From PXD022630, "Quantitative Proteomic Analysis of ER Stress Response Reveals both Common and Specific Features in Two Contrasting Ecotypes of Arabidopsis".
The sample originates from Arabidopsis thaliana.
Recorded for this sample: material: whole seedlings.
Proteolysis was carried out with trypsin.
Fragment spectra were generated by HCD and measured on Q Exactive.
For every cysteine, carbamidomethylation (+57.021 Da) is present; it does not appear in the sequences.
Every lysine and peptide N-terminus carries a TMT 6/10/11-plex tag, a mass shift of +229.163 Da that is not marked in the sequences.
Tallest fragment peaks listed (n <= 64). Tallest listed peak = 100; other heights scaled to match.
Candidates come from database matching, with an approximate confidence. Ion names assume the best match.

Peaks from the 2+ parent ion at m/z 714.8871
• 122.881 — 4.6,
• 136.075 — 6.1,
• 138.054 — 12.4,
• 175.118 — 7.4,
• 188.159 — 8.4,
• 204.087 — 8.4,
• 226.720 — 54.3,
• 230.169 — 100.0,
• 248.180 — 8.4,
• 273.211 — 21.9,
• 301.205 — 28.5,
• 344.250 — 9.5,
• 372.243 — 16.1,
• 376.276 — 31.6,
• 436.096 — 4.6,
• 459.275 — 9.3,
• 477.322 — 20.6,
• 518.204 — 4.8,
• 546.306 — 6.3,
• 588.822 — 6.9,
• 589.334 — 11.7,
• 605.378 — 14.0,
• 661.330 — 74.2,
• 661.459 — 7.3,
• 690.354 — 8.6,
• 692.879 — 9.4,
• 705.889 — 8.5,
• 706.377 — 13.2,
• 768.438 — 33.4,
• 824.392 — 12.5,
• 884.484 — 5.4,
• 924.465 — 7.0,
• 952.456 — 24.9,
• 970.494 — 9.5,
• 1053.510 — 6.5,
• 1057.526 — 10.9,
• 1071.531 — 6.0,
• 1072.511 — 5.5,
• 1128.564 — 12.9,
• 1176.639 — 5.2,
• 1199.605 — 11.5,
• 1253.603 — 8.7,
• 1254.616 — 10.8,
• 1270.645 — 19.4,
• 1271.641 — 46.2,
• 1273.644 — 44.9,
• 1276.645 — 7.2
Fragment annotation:
376.276  y1 +K
477.322  y2 +T
605.378  y3 +Q
768.438  y4 +Y
970.494  y6 +SD
1057.526  y7 +S
1128.564  y8 +A
301.205  b1 +A
372.243  b2 +A
459.275  b3 +S
546.306  b4 +S
661.330  b5 +D
824.392  b6 +Y
952.456  b7 +Q
1053.510  b8 +T
273.211  a1
344.250  a2
924.465  a7
705.889  p-H2O²⁺
706.377  p-NH3²⁺
136.075  imm Y
230.169  intact tag
Suggested sequence: AASSDYQTK [almost certain, 99%]
Mods: only the fixed ones; Molecular formula: C56[13C]8H103N13[15N]2O21; Precursor error: -4.6 ppm; Bonds covered: 8 of 8; Precursor neutral mass: 1427.760 Da; Order taken from the database: none